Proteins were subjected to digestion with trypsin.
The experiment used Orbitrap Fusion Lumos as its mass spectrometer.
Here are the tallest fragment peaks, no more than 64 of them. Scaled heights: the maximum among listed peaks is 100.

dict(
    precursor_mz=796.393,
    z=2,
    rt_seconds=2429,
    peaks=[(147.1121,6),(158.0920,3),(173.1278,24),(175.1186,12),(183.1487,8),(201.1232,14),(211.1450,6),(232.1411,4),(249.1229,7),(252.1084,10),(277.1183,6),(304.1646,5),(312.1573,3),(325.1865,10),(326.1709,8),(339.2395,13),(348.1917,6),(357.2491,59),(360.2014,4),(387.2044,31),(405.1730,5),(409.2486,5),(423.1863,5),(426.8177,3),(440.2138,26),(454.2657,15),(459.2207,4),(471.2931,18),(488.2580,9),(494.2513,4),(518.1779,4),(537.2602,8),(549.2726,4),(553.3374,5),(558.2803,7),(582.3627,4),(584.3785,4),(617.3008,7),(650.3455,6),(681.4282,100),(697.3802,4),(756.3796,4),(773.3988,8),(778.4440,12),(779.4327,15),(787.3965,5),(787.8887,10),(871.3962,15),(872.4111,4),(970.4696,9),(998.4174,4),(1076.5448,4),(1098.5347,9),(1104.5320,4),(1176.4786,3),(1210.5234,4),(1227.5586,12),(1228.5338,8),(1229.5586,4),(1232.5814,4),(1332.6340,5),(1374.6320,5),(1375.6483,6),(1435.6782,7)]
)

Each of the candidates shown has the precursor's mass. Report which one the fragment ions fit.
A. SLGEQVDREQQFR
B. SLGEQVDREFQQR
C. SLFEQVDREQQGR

(C)

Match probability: 99%
Marked peaks: 387.20 = y6++; 173.13 = a2+; 871.40 = y7-NH3+; 201.12 = b2+; 175.12 = y1+; 787.89 = p-NH3++; 488.26 = y4+; 970.47 = y8-NH3+; 1098.53 = y9-NH3+; 773.40 = y6+; 617.30 = y5+; 558.28 = y9++; 348.19 = b3+; 787.40 = p-H2O++; 1374.63 = y11-NH3+; 232.14 = y2+; 1104.53 = b9+; 494.25 = y8++; 1232.58 = b10+; 549.27 = y9-H2O++; 756.38 = y6-NH3+; 360.20 = y3+; 459.22 = b4-H2O+; 158.09 = y1-NH3+